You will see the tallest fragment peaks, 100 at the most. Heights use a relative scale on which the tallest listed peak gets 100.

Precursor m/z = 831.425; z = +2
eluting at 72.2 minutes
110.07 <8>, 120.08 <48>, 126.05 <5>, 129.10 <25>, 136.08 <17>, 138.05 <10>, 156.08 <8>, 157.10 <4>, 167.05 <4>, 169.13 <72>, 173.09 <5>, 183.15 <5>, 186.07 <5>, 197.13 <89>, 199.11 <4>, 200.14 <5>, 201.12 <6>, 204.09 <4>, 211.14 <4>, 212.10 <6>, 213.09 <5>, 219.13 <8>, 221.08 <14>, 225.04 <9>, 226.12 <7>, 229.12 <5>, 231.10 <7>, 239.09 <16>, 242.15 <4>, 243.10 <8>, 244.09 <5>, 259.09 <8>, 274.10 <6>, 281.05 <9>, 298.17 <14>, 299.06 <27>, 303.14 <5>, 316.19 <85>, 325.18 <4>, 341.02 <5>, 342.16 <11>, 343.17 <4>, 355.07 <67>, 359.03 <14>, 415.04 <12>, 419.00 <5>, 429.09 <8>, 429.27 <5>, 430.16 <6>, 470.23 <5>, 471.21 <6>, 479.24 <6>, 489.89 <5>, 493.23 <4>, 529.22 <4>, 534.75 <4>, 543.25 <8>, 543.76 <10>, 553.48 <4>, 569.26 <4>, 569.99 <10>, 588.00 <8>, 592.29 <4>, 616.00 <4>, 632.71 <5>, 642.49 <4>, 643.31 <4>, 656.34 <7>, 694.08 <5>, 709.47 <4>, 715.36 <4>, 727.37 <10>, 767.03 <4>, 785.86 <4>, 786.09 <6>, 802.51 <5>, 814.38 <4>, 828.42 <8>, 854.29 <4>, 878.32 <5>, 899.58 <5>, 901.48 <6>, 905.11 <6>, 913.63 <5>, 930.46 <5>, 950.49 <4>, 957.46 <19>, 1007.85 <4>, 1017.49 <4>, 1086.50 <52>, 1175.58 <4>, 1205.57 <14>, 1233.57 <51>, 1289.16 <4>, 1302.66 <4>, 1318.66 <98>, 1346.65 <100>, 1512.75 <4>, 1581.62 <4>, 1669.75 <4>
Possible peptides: {"GERAELATEEFLPVT": 0.99}
Modifications: none | Calculated monoisotopic mass: 1660.8308 Da | Share of listed intensity explained: 44% | Protein: 26S proteasome non-ATPase regulatory subunit 2 (PSMD2, Q13200) | Protein positions: 877-891 | Taxon: Homo sapiens | Precursor neutral mass: 1660.835 Da | Order not shown by the fragments: G1-R3, A4-E5, V14-T15
Marked peaks:
b12: 1346.65
a12: 1318.66
y3: 316.19
b10: 1086.50
b11: 1233.57
imm F: 120.08
b9: 957.46
y3-H2O: 298.17
a11: 1205.57
b7: 727.37
b10++: 543.76
b5: 543.25
b8: 828.42
y2: 219.13
b6: 656.34
y2-H2O: 201.12
b9++: 479.24
y4: 429.27
b9-H2O++: 470.23
b3: 343.17
b10-H2O++: 534.75

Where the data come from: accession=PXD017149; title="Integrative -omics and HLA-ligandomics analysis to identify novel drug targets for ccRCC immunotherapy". Organism(s): Homo sapiens. Experimental condition: material: tumor tissue; clinical group: clear cell renal cell carcinoma; extract: HLA class II peptides (Tü39 and L243 immunoprecipitation). Measurement was carried out with no protease digestion. Spectra were recorded on LTQ Orbitrap using HCD fragmentation.